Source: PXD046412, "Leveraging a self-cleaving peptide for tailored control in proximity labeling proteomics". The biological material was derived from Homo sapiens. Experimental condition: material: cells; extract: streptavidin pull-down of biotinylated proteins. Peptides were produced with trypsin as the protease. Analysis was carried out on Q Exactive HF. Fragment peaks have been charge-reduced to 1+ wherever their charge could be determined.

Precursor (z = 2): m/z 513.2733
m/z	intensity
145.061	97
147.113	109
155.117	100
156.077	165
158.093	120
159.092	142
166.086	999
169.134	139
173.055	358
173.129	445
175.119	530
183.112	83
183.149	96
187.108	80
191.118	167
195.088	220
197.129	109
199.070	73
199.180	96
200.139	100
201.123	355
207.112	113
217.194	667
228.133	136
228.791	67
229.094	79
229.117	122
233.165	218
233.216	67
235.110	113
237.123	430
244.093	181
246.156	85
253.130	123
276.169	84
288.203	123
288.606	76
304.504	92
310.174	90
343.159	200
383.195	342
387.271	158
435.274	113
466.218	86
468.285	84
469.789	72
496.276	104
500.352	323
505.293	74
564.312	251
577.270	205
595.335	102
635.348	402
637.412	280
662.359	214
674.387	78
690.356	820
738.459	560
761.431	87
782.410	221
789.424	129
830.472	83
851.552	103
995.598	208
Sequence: GHPLGDIVAF - very strong
Formula: C48H72N12O13
Calculated mass: 1024.5342 Da
Bond coverage: 5 of 9
From protein: Fatty acid synthase (FASN, P49327)
Residues: 1350-1359
Neutral mass: 1024.532 Da
Order not shown by the fragments: G1-H2, P3-D6
Assignments: 166.09 y1 | 195.09 b2 | 237.12 y2 | 496.28 internal-PLGDI | 577.27 b6 | 662.36 a7 | 690.36 b7 | 761.43 a8 | 789.42 b8